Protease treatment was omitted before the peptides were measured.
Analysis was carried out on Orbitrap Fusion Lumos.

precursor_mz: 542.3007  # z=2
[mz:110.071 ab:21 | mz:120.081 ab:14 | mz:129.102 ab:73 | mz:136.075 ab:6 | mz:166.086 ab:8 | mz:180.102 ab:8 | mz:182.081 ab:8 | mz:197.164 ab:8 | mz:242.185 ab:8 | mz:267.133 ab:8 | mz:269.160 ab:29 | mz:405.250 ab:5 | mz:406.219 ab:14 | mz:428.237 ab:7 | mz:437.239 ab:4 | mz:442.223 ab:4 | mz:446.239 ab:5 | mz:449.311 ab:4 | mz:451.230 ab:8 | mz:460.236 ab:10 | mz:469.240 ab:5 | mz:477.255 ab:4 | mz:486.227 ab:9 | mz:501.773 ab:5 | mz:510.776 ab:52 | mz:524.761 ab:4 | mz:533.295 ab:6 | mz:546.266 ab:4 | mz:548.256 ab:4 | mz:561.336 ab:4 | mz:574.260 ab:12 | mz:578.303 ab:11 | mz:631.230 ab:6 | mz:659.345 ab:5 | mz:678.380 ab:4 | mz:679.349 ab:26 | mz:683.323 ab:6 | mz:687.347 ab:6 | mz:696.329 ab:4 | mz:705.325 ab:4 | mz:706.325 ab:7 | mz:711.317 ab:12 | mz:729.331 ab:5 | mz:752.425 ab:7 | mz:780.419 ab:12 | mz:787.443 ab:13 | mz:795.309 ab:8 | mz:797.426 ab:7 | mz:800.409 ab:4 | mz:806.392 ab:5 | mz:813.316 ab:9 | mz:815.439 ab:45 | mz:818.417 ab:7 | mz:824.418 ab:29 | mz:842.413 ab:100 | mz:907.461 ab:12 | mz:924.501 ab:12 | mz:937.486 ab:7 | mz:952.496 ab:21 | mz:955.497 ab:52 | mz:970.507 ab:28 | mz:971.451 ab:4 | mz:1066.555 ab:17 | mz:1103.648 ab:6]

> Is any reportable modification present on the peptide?
Nope.

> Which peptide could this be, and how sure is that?
#1 KLYTTAHHL, probability 0.99

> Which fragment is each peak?
m/z 842.413: y7
m/z 955.497: y8
m/z 815.439: b7
m/z 269.160: y2
m/z 679.349: y6
m/z 110.071: imm(H)
m/z 952.496: b8
m/z 406.219: y3
m/z 787.443: a7
m/z 924.501: a8
m/z 578.303: y5
m/z 242.185: b2
m/z 937.486: y8-H2O
m/z 797.426: b7-H2O
m/z 136.075: imm(Y)
m/z 533.295: prec-H2O++
m/z 405.250: b3
m/z 477.255: y4
m/z 678.380: b6

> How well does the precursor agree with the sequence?
Theoretical m/z = 542.3009, thus error = -0.4 ppm.

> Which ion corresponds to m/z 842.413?
At m/z 842.413 the ion is y7, which denotes the last 7 residues (YTTAHHL), charge 1+.